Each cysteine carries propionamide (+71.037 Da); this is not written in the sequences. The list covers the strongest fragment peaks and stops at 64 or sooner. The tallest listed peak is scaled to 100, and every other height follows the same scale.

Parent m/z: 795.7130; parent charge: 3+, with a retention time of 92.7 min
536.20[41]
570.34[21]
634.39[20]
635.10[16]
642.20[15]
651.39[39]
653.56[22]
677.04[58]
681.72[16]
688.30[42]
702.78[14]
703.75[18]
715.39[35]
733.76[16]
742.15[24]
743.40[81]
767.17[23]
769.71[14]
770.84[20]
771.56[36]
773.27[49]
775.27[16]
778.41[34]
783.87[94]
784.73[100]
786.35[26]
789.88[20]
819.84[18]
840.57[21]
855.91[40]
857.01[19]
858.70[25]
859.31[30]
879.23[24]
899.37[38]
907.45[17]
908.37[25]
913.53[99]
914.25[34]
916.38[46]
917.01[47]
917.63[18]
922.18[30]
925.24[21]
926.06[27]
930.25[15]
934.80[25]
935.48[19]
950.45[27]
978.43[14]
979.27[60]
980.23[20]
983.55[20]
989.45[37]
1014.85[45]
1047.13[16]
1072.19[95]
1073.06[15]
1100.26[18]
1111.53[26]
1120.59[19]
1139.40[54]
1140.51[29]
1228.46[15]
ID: ELDANYFQHKPYLDDFNQK
Est. probability: 0.99
Not ruled out: none in contention
Mods: none
Elemental formula: C109H153N27O34
Calculated monoisotopic mass: 2384.1073 Da
Error: +4.1 ppm
Bond coverage: 12 of 18
Organism: Eubacterium maltosivorans
Measured neutral mass: 2384.117 Da
Order not fixed by the main ion series: E1-L2, P11-Y12, L13-D14, F16-K19
Peak labels: y4 (536.20) | y5 (651.39) | y7 (879.23) | y9 (1139.40) | y9++ (570.34) | y10++ (634.39) | y11++ (702.78) | y12++ (767.17) | y13++ (840.57) | y14++ (922.18) | y15++ (979.27) | y16++ (1014.85) | y17++ (1072.19) | b15++ (925.24) | precursor-H2O+++ (789.88) | y9 isotope (1140.51)

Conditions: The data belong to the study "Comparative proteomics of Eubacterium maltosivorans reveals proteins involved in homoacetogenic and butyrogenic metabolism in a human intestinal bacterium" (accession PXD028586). Source organism: Eubacterium maltosivorans. The sample: material: cells; time: late exponential phase. Digest: trypsin. For these measurements the instrument was LTQ Orbitrap and fragmentation was done by CID. Fragment tolerance: 0.5 m/z.